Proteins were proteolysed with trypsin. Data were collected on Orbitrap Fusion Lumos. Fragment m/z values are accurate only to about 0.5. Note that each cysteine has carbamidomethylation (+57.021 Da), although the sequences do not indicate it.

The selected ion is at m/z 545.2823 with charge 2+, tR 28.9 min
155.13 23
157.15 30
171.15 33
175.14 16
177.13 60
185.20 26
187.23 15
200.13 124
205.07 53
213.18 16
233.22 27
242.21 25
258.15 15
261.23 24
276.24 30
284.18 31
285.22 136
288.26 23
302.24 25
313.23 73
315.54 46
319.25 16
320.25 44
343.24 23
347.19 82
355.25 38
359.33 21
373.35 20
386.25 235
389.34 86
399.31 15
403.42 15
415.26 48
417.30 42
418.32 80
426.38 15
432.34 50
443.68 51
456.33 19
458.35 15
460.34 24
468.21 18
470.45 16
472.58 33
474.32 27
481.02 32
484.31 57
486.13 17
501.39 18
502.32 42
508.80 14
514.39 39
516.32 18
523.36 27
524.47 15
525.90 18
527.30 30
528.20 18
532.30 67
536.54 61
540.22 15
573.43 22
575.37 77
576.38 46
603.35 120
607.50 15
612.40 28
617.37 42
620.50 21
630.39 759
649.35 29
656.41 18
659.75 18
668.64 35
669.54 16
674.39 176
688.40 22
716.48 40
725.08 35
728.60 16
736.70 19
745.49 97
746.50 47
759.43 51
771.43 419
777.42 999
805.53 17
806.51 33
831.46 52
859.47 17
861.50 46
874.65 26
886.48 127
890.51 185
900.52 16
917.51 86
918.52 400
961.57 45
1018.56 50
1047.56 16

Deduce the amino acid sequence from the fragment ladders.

Precursor m/z = 545.2823, charge = 2+, neutral mass = 1088.550 Da.

y series from the C-terminal end, starting value H2O + H+ (19.018):
y2 276.24: +257.22 = a gap, perhaps A + W, or C(+57.02) + P, or E + K/Q, or R + T
y3 347.19: +70.95 = A
y4 418.32: +71.13 = A
y6 630.39: +212.07 = a gap, perhaps D + P, or L/I + V
y7 777.42: +147.03 = F
y8 890.51: +113.09 = L/I
y9 961.57: +71.06 = A
y10 1018.56: +56.99 = G
Remaining mass between the last y ion and MH+: 71.00 = A

b series from the N-terminal end, starting value H+ (1.007):
b? 200.13: +199.12 = a gap, perhaps A + K/Q
b? 313.23: +113.10 = L/I
b? 460.34: +147.11 = F

The steps fix AGALF(212.07 Da)AA(257.22 Da), where a mass stands for residues that they leave open. Each L may be isoleucine.

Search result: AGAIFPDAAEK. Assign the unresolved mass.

The gap of 212.07 is PD, calculated 212.080.
The gap of 257.22 is EK, calculated 257.138.
Total: 1088.550 Da calculated, 1088.550 Da from the precursor.

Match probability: 99%
Assignments: b3 200.13; y2 276.24; a4 285.22; b4 313.23; y3 347.19; y7²⁺ 389.34; y4 418.32; a5 432.34; b5 460.34; y6-H2O 612.40; y6 630.39; y7-H2O 759.43; y7 777.42; y8 890.51; y9 961.57; y10 1018.56